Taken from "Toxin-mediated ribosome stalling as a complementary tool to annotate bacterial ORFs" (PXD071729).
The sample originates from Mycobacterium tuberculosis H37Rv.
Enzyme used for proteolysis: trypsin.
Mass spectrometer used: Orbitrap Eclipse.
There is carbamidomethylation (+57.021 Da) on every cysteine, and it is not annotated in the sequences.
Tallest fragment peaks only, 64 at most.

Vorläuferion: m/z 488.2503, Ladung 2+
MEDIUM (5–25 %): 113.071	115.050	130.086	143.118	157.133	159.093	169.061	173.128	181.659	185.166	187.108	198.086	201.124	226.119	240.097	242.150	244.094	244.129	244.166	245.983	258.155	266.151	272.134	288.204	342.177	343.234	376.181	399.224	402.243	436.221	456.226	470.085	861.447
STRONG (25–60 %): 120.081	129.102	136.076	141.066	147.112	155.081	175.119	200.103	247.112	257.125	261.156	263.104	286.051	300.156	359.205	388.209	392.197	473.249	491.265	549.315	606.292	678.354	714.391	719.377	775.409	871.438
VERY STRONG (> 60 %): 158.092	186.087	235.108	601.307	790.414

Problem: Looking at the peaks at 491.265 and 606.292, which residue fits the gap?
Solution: Subtraction gives 115.027, which matches the residue mass of aspartate (D) (115.027).

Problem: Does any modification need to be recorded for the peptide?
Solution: No, none to report.

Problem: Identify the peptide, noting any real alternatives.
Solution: NAALDVMNK
Assignment confidence: firm, 99%

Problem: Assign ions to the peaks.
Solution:
mz,ion
158.092,a2
790.414,y7
186.087,b2
392.197,y3
719.377,y6
261.156,y2
606.292,y5
491.265,y4
300.156,ALD internal
129.102,y1-H2O
257.125,b3
147.112,y1
244.129,y2-NH3
130.086,y1-NH3
169.061,b2-NH3
240.097,b3-NH3
861.447,y8
399.224,ALDV internal
Probably co-isolated: DFLQNPSR, charge 2, m/z 488.75; its peaks: y1 175.119, b2 263.104, y3 359.205, y4 473.249, y5 601.307, y6 714.391